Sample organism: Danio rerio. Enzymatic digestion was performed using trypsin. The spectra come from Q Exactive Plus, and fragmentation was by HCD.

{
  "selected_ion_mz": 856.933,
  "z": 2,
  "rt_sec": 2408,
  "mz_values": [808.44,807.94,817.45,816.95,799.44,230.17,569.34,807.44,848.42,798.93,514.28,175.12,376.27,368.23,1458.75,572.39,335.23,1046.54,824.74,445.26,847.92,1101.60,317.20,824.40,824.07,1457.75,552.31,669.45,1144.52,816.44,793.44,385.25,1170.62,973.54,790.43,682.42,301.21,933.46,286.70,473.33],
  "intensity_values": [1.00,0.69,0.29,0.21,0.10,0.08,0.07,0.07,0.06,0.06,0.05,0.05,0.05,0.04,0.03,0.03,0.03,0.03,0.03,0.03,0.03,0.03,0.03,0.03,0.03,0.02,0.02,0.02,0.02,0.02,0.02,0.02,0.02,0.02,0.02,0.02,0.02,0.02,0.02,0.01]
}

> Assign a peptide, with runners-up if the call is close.
[+229.1629]-SQS[+79.9663]QGSFLPSPIR (very strong)

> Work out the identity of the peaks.
- 175.12: y1
- 230.17: whole tag
- 317.20: b1
- 368.23: y3-17
- 385.25: y3
- 445.26: b2
- 514.28: b3-98
- 552.31: y5-17
- 569.34: y5
- 682.42: y6
- 807.94: parent-98^2
- 808.44: parent-98^2 iso1
- 847.92: parent-18^2
- 933.46: b7-98
- 973.54: y9
- 1046.54: b8-98
- 1101.60: y10
- 1144.52: b8
- 1170.62: y11-98

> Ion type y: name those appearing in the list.
y1, y3, y5, y6, y9 and y10.